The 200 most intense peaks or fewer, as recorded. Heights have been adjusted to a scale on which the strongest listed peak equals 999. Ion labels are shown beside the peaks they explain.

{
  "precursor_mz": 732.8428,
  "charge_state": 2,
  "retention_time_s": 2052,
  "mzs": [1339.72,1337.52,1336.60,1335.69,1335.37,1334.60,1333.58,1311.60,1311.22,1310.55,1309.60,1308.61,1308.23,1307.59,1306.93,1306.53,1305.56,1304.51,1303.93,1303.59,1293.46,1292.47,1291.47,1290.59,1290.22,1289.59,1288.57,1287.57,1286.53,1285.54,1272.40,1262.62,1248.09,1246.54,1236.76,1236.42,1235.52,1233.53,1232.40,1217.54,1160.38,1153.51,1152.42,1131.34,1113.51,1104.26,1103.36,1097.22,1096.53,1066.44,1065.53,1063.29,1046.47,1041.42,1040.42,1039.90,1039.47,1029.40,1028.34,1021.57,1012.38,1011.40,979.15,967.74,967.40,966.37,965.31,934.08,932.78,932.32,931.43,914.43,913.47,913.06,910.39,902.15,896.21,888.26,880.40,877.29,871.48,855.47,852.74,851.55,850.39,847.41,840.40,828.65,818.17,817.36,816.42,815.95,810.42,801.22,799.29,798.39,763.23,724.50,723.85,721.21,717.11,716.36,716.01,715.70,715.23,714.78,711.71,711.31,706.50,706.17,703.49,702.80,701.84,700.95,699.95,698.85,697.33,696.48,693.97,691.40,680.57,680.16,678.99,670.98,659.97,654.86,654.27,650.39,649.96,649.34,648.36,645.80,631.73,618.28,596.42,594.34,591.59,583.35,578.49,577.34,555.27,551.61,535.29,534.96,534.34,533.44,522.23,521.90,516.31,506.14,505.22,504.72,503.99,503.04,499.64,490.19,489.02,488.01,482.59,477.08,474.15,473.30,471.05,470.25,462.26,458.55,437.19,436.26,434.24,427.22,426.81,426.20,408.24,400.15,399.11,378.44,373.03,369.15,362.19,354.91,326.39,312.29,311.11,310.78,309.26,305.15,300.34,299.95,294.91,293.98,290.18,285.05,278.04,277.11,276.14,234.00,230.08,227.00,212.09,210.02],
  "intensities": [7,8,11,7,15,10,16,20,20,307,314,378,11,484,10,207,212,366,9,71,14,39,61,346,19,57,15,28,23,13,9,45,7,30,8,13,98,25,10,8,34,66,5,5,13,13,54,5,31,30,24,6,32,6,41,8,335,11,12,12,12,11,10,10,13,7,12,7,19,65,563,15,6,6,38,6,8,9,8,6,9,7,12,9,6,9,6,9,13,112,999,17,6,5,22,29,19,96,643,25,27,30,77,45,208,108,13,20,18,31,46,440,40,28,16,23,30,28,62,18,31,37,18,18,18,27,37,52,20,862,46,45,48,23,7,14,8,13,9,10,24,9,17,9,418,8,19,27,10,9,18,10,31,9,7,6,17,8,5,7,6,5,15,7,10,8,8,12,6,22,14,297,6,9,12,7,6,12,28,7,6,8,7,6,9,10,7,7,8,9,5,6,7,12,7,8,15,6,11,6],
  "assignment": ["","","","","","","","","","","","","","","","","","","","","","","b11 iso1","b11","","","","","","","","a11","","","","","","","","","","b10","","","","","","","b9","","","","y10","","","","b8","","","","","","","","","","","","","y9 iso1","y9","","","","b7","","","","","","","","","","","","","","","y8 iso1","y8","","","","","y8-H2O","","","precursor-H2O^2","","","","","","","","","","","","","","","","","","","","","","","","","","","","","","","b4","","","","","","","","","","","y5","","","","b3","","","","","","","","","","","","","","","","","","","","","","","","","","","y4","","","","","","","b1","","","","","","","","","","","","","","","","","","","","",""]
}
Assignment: [+304.2071]-GGDDGGFEGGHR
How sure: 0.99
Formula: C54[13C]7H90N18[15N]2O22 | Monoisotopic mass: 1463.6714 Da | Explained intensity: 46% | Backbone bonds with an ion: 9 of 11 | Source protein: non-specific serine/threonine protein kinase (KY5_4130, A0A291QC53) | Organism: Streptomyces formicae | Stretches of unproven order: G5-F7

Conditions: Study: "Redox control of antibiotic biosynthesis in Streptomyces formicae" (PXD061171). Material from Streptomyces formicae was analysed. Sample details: material: whole-cell biomass; medium: SFM agar; time: 5 days growth. Proteolysis was carried out with trypsin. MS instrument: Orbitrap Eclipse | fragmentation: CID. Expect fragment mass errors of up to 0.5 m/z.